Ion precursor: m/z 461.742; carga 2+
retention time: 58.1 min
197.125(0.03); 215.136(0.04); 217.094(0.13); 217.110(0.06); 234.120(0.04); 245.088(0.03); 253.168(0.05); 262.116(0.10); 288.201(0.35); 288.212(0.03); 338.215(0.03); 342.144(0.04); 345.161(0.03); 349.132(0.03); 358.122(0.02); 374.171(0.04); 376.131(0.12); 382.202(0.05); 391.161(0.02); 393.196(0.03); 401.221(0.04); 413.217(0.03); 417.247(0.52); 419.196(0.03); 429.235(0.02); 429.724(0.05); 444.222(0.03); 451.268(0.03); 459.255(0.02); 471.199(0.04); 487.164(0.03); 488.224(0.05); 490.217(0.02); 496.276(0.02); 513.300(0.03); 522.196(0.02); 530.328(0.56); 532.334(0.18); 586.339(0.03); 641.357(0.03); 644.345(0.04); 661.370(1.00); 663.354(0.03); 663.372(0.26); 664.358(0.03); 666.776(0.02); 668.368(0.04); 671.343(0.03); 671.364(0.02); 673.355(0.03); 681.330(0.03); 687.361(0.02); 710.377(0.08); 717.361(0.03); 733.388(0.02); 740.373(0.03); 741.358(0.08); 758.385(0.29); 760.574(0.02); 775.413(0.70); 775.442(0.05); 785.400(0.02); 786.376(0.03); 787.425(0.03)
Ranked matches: {"FNMIEIR": "almost certain"}
PTMs: none
Calculated mass: 921.4742 Da
Matched intensity: 65%
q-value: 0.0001
Protein match: DUF3570 domain-containing protein (SAMN05444388_12510, A0A1M5W928)
Fragment matches: 288.201 = y2, 417.247 = y3, 530.328 = y4, 661.370 = y5, 775.413 = y6, 262.116 = b2, 513.300 = y4-NH3, 644.345 = y5-NH3, 758.385 = y6-NH3, 245.088 = b2-NH3, 376.131 = b3-NH3, 488.224 = b4-H2O, 234.120 = a2, 374.171 = MIE internal

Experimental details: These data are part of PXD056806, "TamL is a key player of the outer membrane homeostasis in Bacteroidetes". Source organism: Flavobacterium johnsoniae. The study asks what the TamA-like lipoprotein TamL does in the Bacteroidota Flavobacterium johnsoniae, using an IPTG-controlled TamL depletion strain. Cells were grown with IPTG (TamL expressed) or without it (TamL depleted), and outer membrane fractions and outer membrane vesicles were compared by label-free proteomics, with lipidomics and pull-downs as further analyses. Sample details: medium: CYE medium. Protease used: trypsin. Acquired on timsTOF Pro.